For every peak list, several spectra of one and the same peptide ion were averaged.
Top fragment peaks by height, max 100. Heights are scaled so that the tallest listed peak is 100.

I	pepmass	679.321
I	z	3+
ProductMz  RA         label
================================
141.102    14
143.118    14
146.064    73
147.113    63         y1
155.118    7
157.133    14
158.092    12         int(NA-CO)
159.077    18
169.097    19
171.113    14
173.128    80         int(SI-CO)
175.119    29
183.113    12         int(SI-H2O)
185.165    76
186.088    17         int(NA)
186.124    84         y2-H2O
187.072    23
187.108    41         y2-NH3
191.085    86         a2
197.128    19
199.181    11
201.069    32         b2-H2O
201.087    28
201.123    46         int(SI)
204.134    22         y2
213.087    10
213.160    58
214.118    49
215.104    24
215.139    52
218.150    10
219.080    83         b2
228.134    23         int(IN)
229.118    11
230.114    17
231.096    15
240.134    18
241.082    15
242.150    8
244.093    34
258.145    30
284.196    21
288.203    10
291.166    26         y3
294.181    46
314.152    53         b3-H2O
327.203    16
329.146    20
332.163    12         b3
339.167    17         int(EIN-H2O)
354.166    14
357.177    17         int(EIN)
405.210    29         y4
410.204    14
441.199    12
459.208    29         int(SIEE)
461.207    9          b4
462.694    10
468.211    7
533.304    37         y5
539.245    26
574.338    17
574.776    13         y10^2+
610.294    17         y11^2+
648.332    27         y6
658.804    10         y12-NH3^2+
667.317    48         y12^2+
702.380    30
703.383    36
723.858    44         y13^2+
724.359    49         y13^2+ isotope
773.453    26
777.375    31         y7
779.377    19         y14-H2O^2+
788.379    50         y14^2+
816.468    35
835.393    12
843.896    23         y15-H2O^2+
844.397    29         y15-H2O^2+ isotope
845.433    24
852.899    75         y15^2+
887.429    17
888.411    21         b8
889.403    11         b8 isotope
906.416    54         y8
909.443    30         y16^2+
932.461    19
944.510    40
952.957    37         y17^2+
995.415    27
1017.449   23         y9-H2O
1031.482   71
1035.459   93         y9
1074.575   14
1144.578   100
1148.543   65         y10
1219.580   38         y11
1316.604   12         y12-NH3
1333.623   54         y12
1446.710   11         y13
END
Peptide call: MSIEEINALEEEDKNSGK (prob. 0.99)
Mods: none
Formula: C83H138N22O35S
Calculated mass: 2034.9416 Da
Protein: Tyrosine--tRNA ligase (tyrS, P0AGJ9)
Residues: 278-295
Stretches of unproven order: none

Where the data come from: organism=Escherichia coli. The fragments were produced by HCD.